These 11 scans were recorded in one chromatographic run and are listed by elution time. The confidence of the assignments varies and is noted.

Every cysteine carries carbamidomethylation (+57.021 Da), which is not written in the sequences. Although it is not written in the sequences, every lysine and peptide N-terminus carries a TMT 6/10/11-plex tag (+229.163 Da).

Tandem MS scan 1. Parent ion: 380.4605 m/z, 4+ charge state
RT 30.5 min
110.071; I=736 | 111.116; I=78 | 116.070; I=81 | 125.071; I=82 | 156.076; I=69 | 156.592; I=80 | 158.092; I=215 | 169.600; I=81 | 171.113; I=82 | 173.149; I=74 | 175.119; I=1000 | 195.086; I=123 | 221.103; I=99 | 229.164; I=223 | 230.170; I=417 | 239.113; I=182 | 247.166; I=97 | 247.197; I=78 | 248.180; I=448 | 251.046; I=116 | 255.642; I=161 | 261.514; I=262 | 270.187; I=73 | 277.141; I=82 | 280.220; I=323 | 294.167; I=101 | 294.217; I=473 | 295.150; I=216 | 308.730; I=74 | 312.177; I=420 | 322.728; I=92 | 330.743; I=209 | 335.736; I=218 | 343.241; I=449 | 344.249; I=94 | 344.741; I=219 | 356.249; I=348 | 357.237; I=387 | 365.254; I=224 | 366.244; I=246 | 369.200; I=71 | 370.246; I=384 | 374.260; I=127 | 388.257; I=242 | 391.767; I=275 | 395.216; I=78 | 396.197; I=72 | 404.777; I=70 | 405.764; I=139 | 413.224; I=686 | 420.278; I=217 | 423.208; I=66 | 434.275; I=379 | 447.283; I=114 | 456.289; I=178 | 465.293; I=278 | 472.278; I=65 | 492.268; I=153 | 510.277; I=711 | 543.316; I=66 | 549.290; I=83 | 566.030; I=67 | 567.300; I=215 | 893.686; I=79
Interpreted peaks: 175.119 is y1; 312.177 is y2; 156.592 is y2++; 413.224 is y3; 510.277 is y4; 255.642 is y4++; 567.300 is y5; 294.217 is b1++; 344.741 is b2++; 158.092 is y1-NH3; 294.167 is y2-H2O; 295.150 is y2-NH3; 395.216 is y3-H2O; 396.197 is y3-NH3; 492.268 is y4-H2O; 549.290 is y5-H2O; 335.736 is b2-H2O++; 456.289 is b5-H3PO4++; 221.103 is internal-TH-H2O; 239.113 is internal-TH; 110.071 is immonium H; 230.170 is whole tag
Proposed peptides: {"KTS[Phospho]PGPTHR": 0.80, "KT[Phospho]SPGPTHR": 0.15}
Positional isomers that this scan does not fully resolve.
Measured neutral mass: 1517.813 Da

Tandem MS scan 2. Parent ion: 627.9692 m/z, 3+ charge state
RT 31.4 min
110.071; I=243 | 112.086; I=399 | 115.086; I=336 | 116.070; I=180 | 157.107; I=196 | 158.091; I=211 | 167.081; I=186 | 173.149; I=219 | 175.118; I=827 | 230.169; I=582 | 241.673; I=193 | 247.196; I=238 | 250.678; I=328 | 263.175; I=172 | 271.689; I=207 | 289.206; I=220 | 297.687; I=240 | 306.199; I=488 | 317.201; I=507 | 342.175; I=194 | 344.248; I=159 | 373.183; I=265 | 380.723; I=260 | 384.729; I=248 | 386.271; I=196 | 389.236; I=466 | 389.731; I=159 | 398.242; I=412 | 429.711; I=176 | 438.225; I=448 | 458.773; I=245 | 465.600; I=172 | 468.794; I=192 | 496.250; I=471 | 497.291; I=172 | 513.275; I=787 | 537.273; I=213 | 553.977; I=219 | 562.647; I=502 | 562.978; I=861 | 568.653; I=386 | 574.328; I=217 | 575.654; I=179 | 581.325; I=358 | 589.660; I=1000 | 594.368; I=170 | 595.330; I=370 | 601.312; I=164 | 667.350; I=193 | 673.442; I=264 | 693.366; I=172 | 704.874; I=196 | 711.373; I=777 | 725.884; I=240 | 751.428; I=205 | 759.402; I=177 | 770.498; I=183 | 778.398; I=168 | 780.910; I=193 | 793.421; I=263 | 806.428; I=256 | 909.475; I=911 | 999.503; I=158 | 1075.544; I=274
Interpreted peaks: 175.118 is y1; 513.275 is y5; 711.373 is y7; 909.475 is y9; 386.271 is b1; 271.689 is b2++; 806.428 is b4; 157.107 is y1-H2O; 158.091 is y1-NH3; 342.175 is y3-NH3; 496.250 is y5-NH3; 693.366 is y7-H2O; 1075.544 is y11-H3PO4; 263.175 is b2-NH3++; 306.199 is b3-H3PO4++; 438.225 is b5-H3PO4++; 537.273 is b7-H3PO4++; 112.086 is immonium R-NH3; 230.169 is whole tag
Proposed peptides: {"RRS[Phospho]PS[Phospho]PTPTPGPSR": 0.95}
Measured neutral mass: 1880.886 Da | Residues the ladder does not order: S3-P4, P6-T7, P8-T9, P10-S13

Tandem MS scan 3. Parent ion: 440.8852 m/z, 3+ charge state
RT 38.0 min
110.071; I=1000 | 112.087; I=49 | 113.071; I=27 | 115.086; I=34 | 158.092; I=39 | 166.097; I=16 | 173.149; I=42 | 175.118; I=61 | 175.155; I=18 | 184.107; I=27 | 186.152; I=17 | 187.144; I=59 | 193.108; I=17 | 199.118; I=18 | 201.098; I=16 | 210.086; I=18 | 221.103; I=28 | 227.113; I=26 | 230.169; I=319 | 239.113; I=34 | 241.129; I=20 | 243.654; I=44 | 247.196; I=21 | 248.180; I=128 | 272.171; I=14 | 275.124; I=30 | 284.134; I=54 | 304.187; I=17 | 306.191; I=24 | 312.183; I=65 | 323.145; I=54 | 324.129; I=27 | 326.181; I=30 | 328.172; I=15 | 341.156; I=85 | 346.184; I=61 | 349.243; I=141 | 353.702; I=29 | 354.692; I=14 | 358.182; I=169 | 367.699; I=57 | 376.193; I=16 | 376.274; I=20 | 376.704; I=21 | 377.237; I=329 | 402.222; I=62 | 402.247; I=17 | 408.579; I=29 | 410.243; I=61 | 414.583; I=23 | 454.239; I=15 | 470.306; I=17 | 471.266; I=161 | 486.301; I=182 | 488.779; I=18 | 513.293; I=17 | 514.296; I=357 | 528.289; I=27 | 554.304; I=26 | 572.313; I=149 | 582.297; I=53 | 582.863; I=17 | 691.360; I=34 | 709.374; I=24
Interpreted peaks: 175.118 is y1; 377.237 is b1; 514.296 is b2; 326.181 is b3++; 376.704 is b4++; 158.092 is y1-NH3; 358.182 is y4-H3PO4; 471.266 is y5-H3PO4; 572.313 is y6-H3PO4; 709.374 is y7-H3PO4; 367.699 is b4-H2O++; 349.243 is a1; 486.301 is a2; 221.103 is internal-HT-H2O; 239.113 is internal-HT; 275.124 is internal-HH; 110.071 is immonium H; 112.087 is immonium R-NH3; 230.169 is whole tag
Proposed peptides: {"FHHTIGGS[Phospho]R": 0.98}
Measured neutral mass: 1319.634 Da | Residues the ladder does not order: I5-S8

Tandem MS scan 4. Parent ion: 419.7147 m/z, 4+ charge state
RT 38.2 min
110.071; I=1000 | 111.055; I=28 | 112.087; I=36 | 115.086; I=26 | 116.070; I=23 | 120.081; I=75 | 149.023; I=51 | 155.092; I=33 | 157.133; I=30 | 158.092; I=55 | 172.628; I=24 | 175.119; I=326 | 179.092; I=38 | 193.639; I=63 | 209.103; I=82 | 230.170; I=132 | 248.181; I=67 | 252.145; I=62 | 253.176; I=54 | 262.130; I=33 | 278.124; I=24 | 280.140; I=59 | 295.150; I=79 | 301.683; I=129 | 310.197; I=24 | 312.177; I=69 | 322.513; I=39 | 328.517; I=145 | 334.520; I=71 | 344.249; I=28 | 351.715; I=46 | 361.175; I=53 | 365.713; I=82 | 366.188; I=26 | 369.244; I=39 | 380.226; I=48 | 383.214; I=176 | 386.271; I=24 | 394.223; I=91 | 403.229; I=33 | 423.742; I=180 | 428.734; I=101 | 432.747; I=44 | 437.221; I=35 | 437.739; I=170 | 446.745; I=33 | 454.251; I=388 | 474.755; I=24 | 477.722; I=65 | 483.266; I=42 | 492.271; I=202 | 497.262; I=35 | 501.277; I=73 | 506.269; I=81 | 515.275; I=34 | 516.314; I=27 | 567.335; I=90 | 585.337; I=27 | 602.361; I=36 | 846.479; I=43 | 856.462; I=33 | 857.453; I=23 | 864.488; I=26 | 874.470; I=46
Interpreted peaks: 175.119 is y1; 312.177 is y2; 383.214 is y3; 454.251 is y4; 567.335 is y5; 386.271 is b1; 193.639 is b1++; 158.092 is y1-NH3; 295.150 is y2-NH3; 366.188 is y3-NH3; 437.221 is y4-NH3; 516.314 is b2-NH3; 602.361 is b3-H3PO4; 301.683 is b3-H3PO4++; 365.713 is b4-H3PO4++; 394.223 is b5-H3PO4++; 874.470 is b6-H3PO4; 437.739 is b6-H3PO4++; 477.722 is b6-H2O++; 506.269 is b7-H3PO4++; 209.103 is internal-AH; 280.140 is internal-AAH; 110.071 is immonium H; 112.087 is immonium R-NH3; 120.081 is immonium F; 230.170 is whole tag
Proposed peptides: {"RFS[Phospho]QGSHLAAHR": 0.98}
Measured neutral mass: 1674.830 Da | Residues the ladder does not order: F2-H7

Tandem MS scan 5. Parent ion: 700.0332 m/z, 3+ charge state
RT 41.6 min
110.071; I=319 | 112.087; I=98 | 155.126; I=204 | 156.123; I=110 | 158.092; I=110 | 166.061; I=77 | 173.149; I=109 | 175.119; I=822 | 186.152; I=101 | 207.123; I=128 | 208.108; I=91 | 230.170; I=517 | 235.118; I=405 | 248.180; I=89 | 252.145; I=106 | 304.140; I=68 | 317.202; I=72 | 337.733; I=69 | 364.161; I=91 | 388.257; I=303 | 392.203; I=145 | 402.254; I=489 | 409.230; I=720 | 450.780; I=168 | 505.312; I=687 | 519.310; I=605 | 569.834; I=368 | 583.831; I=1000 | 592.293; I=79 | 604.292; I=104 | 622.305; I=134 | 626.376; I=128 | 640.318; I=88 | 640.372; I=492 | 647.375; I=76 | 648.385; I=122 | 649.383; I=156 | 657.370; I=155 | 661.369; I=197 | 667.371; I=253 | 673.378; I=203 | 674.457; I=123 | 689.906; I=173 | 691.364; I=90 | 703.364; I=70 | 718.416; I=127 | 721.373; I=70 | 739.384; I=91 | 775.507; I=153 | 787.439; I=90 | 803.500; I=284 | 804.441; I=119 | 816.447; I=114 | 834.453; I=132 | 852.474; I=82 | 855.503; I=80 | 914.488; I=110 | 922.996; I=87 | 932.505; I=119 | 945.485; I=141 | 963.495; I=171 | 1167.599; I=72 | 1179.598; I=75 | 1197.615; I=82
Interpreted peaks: 175.119 is y1; 409.230 is y3; 317.202 is b1; 674.457 is b2; 337.733 is b2++; 803.500 is b3; 402.254 is b3++; 450.780 is b4++; 519.310 is b5++; 583.831 is b6++; 640.372 is b7++; 689.906 is b8++; 718.416 is b9++; 158.092 is y1-NH3; 392.203 is y3-NH3; 622.305 is y6-H3PO4; 721.373 is y7-H3PO4; 834.453 is y8-H3PO4; 963.495 is y9-H3PO4; 1197.615 is y11-H3PO4; 775.507 is a3; 667.371 is precursor-H3PO4+++; 207.123 is internal-PH-CO; 235.118 is internal-PH; 364.161 is internal-EPH; 110.071 is immonium H; 112.087 is immonium R-NH3; 230.170 is whole tag
Proposed peptides: {"SKEPHELVGSS[Phospho]PHR": 0.90, "SKEPHELVGS[Phospho]SPHR": 0.10}
Positional isomers that this scan does not fully resolve.
Measured neutral mass: 2097.078 Da | Residues the ladder does not order: S10-S11, P12-H13

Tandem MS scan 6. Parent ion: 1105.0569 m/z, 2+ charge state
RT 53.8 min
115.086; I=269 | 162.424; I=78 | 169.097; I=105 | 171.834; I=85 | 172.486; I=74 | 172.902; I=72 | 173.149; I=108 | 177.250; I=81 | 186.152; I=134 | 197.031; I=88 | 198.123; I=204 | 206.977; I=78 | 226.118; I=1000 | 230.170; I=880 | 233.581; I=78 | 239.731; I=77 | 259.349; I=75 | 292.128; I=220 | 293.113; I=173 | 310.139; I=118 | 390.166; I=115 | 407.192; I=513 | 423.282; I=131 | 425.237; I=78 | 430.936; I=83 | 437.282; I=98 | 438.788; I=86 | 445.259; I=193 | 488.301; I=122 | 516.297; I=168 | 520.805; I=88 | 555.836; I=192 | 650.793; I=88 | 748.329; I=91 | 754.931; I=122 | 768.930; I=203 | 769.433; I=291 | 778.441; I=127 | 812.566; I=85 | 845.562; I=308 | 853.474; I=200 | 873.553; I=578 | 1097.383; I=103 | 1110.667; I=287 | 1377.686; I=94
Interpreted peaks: 310.139 is y2; 407.192 is y3; 445.259 is b2; 516.297 is b3; 873.553 is b4; 292.128 is y2-H2O; 293.113 is y2-NH3; 390.166 is y3-NH3; 1110.667 is b7-H3PO4; 768.930 is b13-H3PO4++; 488.301 is a3; 845.562 is a4; 226.118 is internal-GPA; 230.170 is whole tag; 769.433 is b13-H3PO4++ iso1
Proposed peptides: {"SQAKPGT[Phospho]PGGTGGPAPQY": 0.90}
Measured neutral mass: 2208.099 Da | Residues the ladder does not order: S1-Q2, P5-A15, Q17-Y18

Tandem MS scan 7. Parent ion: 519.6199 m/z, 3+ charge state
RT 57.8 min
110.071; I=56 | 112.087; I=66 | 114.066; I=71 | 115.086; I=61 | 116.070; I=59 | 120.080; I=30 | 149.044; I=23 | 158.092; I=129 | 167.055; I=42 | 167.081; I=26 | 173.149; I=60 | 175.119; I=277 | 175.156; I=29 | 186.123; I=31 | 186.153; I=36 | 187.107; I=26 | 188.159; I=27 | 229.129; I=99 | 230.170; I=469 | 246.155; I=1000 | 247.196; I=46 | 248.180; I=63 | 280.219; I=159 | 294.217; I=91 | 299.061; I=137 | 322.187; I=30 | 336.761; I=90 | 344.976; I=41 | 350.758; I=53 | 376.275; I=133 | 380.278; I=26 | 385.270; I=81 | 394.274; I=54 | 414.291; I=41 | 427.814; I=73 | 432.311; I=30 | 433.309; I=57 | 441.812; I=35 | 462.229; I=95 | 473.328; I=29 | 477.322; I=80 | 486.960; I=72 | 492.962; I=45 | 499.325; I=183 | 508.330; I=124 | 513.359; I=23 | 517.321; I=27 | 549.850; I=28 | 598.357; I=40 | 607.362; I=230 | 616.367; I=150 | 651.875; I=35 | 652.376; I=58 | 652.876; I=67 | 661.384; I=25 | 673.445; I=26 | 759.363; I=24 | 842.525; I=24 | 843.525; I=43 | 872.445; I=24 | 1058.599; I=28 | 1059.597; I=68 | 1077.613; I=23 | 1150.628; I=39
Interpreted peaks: 175.119 is y1; 246.155 is y2; 462.229 is y4; 294.217 is b1++; 350.758 is b2++; 158.092 is y1-NH3; 229.129 is y2-NH3; 759.363 is y7-H3PO4; 872.445 is y8-H3PO4; 385.270 is b3-H3PO4++; 441.812 is b4-H3PO4++; 1077.613 is b5-H2O; 499.325 is b5-H3PO4++; 549.850 is b6-H3PO4++; 607.362 is b7-H3PO4++; 486.960 is precursor-H3PO4+++; 112.087 is immonium R-NH3; 230.170 is whole tag
Proposed peptides: {"KLS[Phospho]LDTDAR": 0.99}
Measured neutral mass: 1555.838 Da | Residues the ladder does not order: S3-D5, T6-D7

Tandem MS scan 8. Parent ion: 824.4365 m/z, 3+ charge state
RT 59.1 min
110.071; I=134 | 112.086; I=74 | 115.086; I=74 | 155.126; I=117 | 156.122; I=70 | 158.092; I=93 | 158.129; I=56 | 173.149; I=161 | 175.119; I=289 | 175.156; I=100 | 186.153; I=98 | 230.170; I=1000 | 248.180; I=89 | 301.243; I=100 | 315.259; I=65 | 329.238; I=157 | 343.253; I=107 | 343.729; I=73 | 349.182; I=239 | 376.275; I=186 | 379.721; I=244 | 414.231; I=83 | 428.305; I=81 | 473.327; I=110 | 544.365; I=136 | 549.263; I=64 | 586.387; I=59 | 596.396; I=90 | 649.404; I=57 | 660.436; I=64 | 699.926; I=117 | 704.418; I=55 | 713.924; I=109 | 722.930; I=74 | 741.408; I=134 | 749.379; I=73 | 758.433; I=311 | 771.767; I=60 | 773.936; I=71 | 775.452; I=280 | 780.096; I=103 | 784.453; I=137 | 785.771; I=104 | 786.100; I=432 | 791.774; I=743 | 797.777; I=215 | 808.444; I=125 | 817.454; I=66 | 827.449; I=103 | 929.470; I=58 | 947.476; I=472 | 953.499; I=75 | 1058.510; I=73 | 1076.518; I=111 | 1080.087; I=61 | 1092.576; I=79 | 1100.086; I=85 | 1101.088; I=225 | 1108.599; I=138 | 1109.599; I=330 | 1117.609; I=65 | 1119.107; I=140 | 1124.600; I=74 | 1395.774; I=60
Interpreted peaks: 175.119 is y1; 349.182 is y3; 549.263 is y5; 749.379 is y7; 947.476 is y9; 1076.518 is y10; 773.936 is y12++; 343.253 is b1; 586.387 is b3; 758.433 is b5; 379.721 is b5++; 1395.774 is b8; 158.092 is y1-NH3; 929.470 is y9-H2O; 1058.510 is y10-H2O; 808.444 is y13-H3PO4++; 741.408 is b5-NH3; 827.449 is b6-H3PO4; 414.231 is b6-H3PO4++; 649.404 is b8-H3PO4++; 713.924 is b9-H3PO4++; 953.499 is b13-NH3++; 315.259 is a1; 791.774 is precursor-H3PO4+++; 112.086 is immonium R-NH3; 230.170 is whole tag
Proposed peptides: {"LSRGDS[Phospho]LKEPTSIAESSR": 0.99}
Measured neutral mass: 2470.288 Da | Residues the ladder does not order: S2-R3, G4-D5, L7-K8, P10-T11, S12-I13, A14-E15

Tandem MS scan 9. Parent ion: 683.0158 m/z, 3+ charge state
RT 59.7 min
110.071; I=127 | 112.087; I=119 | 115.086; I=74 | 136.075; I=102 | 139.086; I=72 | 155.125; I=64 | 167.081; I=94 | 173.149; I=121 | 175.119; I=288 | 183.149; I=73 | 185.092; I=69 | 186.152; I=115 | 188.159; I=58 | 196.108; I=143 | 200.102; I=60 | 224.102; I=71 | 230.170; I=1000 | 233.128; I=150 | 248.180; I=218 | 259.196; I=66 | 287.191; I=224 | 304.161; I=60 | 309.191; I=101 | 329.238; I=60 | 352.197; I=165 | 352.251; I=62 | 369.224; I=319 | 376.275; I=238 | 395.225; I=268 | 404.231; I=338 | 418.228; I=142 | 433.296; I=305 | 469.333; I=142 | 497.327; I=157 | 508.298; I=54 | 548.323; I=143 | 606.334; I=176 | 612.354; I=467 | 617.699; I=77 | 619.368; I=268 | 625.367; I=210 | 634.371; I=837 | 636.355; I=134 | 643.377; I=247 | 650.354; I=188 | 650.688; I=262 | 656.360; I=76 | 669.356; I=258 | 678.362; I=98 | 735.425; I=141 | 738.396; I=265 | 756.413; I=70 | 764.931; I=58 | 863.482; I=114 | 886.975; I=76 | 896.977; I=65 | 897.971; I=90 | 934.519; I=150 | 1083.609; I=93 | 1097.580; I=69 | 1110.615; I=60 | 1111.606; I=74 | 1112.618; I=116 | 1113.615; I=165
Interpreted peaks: 175.119 is y1; 369.224 is y3; 606.334 is y10++; 287.191 is b1; 497.327 is b3; 612.354 is b4; 352.197 is y3-NH3; 508.298 is y4-NH3; 636.355 is y5-NH3; 735.425 is y6-NH3; 863.482 is y7-NH3; 934.519 is y8-NH3; 1097.580 is y9-NH3; 669.356 is y12-H3PO4++; 738.396 is b6-H3PO4; 259.196 is a1; 469.333 is a3; 650.354 is precursor-H3PO4+++; 112.087 is immonium R-NH3; 136.075 is immonium Y; 230.170 is whole tag; 650.688 is precursor-H3PO4+++ iso1
Proposed peptides: {"GPLDGS[Phospho]PYAQVQRPPR": 0.90}
Measured neutral mass: 2046.026 Da | Residues the ladder does not order: P2-L3, G5-S6, P7-R13

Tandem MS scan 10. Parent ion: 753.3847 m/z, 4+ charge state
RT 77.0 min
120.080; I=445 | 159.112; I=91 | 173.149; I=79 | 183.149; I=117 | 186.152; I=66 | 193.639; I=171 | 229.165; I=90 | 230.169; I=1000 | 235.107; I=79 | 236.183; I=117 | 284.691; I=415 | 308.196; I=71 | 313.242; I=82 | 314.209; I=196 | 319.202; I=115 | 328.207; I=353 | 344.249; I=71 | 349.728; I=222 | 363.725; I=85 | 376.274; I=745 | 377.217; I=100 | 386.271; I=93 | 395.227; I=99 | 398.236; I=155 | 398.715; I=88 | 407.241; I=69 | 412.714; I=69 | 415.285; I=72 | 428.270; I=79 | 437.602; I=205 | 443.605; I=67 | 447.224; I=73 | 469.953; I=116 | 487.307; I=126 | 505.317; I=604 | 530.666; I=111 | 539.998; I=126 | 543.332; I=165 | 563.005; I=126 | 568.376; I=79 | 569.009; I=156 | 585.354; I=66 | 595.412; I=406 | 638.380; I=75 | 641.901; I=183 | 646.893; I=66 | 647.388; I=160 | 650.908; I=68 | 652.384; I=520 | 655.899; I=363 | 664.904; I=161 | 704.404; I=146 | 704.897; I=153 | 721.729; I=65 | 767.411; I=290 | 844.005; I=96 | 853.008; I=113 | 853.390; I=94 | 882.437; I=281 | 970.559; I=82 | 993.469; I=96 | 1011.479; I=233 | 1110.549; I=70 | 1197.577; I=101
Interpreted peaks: 376.274 is y1; 505.317 is y2; 652.384 is y3; 767.411 is y4; 882.437 is y5; 1011.479 is y6; 1110.549 is y7; 1197.577 is y8; 386.271 is b1; 193.639 is b1++; 412.714 is b5++; 487.307 is y2-H2O; 993.469 is y6-H2O; 568.376 is b3-H3PO4; 284.691 is b3-H3PO4++; 328.207 is b4-H3PO4++; 363.725 is b5-H3PO4++; 447.224 is b6-H3PO4++; 308.196 is internal-PPL; 395.227 is internal-PPLS; 415.285 is internal-GK; 120.080 is immonium F; 230.169 is whole tag
Proposed peptides: {"RLS[Phospho]SAS[Phospho]TGKPPLSVEDDFEK": 0.35, "RLS[Phospho]SAST[Phospho]GKPPLSVEDDFEK": 0.35, "RLS[Phospho]SASTGKPPLS[Phospho]VEDDFEK": 0.20}
Positional isomers that this scan does not fully resolve.
Measured neutral mass: 3009.510 Da

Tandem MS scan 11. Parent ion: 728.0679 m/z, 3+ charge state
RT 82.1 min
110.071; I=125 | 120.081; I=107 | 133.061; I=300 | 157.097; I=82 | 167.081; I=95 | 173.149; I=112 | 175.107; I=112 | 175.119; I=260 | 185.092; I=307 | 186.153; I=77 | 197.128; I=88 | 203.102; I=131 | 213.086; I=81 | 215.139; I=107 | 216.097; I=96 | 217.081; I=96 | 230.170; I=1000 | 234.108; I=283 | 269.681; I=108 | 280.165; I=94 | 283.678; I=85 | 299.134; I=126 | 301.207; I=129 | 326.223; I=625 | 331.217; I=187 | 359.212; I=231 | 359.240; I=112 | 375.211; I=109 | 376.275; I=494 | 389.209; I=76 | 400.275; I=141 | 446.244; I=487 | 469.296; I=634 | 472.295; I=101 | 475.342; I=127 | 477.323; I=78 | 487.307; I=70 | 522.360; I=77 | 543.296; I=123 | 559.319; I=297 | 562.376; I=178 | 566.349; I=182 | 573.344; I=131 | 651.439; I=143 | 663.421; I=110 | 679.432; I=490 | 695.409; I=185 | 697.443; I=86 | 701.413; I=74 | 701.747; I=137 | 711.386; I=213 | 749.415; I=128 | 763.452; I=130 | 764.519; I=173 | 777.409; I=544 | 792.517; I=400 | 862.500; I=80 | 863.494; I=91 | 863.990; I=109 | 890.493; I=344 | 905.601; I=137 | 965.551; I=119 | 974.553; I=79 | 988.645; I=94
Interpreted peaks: 175.119 is y1; 359.240 is y3; 559.319 is y5; 280.165 is y5++; 359.212 is b1; 472.295 is b2; 573.344 is b3; 763.452 is b10-H3PO4++; 863.494 is b12-H3PO4++; 331.217 is a1; 695.409 is precursor-H3PO4+++; 230.170 is whole tag; 863.990 is b12-H3PO4++ iso1
Proposed peptides: {"ELTIGS[Phospho]KLQDAEIAR": 0.80, "ELT[Phospho]IGSKLQDAEIAR": 0.05}
Positional isomers that this scan does not fully resolve.
Measured neutral mass: 2181.182 Da

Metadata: Derived from Homo sapiens. Recorded for this sample: material: biliary tract cancer cells; strain: KKU-100; time: 15 min; extract: Fe(III)-IMAC phosphopeptide enrichment. Peptides were produced with trypsin as the protease. Measured on Q Exactive.